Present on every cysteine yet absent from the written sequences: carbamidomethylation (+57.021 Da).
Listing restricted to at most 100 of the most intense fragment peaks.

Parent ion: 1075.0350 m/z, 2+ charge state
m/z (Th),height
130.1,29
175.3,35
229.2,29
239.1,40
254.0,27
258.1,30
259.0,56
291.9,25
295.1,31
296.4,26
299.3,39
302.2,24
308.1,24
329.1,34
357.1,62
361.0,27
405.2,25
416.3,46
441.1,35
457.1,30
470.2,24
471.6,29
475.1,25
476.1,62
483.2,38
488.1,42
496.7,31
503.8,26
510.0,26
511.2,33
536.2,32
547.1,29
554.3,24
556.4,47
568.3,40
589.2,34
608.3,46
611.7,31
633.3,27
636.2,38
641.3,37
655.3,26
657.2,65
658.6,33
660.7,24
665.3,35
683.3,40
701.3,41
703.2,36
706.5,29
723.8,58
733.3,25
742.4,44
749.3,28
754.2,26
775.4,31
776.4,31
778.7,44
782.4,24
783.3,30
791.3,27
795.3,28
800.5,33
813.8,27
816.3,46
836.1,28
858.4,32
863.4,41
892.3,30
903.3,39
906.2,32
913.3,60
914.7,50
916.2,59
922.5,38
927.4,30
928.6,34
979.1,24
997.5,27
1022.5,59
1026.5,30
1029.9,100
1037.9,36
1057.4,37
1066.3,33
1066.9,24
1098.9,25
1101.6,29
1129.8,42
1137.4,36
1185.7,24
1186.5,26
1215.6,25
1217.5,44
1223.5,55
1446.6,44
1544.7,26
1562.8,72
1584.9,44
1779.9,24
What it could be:
  VGTSDKPIDVDFTANIEAEK: 98%
Modifications: none; Elemental formula: C93H149N23O35; Theoretical neutral mass: 2148.0586 Da; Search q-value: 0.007; Protein match: DUF2993 domain-containing protein (Tery_4285, Q10WU3); Organism: Trichodesmium erythraeum
Peak labels: 476.1 y4+; 589.2 y5+; 703.2 y6+; 1022.5 y9+; 1137.4 y10+; 997.5 y18++; 258.1 b3+; 913.3 b9+; 1446.6 b14+; 1544.7 y14-NH3+; 1066.3 precursor-H2O++

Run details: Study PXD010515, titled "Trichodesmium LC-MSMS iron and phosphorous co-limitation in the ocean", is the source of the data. The sample material stems from Trichodesmium erythraeum IMS101. Conditions of this sample: strain: IMS101. The peptides come from proteins digested with trypsin. The experiment used Orbitrap Fusion as its mass spectrometer. Fragment tolerance: 0.5 m/z.